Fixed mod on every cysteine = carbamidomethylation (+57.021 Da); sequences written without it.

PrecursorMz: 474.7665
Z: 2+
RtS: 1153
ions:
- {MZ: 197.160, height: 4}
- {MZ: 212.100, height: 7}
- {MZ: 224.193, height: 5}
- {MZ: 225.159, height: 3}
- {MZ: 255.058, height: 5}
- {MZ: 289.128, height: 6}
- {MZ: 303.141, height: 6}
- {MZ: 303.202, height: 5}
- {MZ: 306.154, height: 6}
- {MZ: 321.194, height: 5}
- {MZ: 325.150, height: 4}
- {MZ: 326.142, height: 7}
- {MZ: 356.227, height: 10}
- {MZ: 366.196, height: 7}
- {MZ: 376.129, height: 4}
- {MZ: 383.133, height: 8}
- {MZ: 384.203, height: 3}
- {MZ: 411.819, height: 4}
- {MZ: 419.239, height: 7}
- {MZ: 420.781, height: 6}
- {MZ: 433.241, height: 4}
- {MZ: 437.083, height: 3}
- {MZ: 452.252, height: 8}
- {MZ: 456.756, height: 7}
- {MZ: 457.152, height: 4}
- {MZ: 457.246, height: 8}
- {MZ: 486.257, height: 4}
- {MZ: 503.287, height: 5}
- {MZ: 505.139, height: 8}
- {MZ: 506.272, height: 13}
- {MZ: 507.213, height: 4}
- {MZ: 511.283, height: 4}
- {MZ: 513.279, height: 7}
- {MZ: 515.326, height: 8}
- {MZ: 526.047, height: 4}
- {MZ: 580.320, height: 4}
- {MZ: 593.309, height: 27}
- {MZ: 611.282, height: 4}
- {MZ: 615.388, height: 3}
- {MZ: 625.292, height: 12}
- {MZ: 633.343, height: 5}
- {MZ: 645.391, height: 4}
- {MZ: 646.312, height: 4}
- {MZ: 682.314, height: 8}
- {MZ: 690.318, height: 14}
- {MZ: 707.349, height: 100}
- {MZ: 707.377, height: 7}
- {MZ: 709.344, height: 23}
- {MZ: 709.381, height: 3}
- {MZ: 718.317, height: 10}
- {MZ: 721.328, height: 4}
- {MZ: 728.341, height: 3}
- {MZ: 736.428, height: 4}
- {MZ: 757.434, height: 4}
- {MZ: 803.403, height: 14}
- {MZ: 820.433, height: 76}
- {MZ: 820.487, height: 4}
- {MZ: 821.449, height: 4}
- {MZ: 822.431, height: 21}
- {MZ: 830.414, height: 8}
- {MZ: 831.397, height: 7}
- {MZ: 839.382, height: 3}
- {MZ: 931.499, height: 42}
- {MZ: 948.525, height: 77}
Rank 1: KLNSSLMR, very strong
Mods: none | Elemental formula: C39H73N13O12S | Explained intensity: 50% | Bonds covered: 6 of 7 | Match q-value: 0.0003 | Protein match: Endodeoxyribonuclease RusA (rusA, A0A0H3C8F8) | Precursor neutral mass: 947.518 Da | Order not shown by the fragments: M7-R8
Fragment annotation:
m/z 306.154: y2+
m/z 419.239: y3+
m/z 506.272: y4+
m/z 593.309: y5+
m/z 707.349: y6+
m/z 820.433: y7+
m/z 356.227: b3+
m/z 289.128: y2-NH3+
m/z 690.318: y6-NH3+
m/z 803.403: y7-NH3+
m/z 225.159: b2-NH3+
m/z 948.525: parent+

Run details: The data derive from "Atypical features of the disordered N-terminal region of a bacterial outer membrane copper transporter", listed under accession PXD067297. The sample material stems from Caulobacter vibrioides NA1000. Sample details: strain: NA1000; medium: PYE. Digestion: trypsin. Source instrument: timsTOF Pro.